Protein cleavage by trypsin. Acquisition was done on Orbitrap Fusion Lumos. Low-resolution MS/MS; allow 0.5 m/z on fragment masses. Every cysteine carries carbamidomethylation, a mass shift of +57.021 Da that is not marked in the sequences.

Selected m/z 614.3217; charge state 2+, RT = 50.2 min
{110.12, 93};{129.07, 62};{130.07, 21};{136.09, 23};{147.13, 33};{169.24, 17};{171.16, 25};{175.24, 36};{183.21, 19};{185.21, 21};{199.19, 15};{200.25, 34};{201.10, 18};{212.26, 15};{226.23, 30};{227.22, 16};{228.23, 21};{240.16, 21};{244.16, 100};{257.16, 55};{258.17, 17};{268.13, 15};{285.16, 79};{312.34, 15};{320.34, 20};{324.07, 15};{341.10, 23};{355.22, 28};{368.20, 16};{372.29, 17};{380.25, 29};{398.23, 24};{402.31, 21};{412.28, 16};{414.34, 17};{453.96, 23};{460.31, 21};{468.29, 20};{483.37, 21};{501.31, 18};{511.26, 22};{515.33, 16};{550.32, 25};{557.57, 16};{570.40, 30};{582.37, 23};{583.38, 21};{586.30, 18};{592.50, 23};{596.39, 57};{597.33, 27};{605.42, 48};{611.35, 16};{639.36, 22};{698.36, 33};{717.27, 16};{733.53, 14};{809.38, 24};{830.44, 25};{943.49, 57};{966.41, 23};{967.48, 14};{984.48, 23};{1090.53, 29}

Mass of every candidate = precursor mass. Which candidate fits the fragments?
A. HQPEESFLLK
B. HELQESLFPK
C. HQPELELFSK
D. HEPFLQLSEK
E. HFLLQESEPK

Option E. Matched b and y ions: 2 for A, 5 for B, 4 for C, 5 for D and 13 for E.

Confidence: 0.99
Peaks accounted for: y1-H2O (129.07); y1 (147.13); y2-H2O (226.23); y2 (244.16); a2 (257.16); b2 (285.16); b5^2 (320.34); y3-H2O (355.22); b3-H2O (380.25); b3 (398.23); y4 (460.31); a4 (483.37); b4 (511.26); precursor-H2O^2 (605.42); a5 (611.35); b5 (639.36); y6 (717.27); y7 (830.44); y8 (943.49); b8-H2O (966.41); b8 (984.48); y9 (1090.53)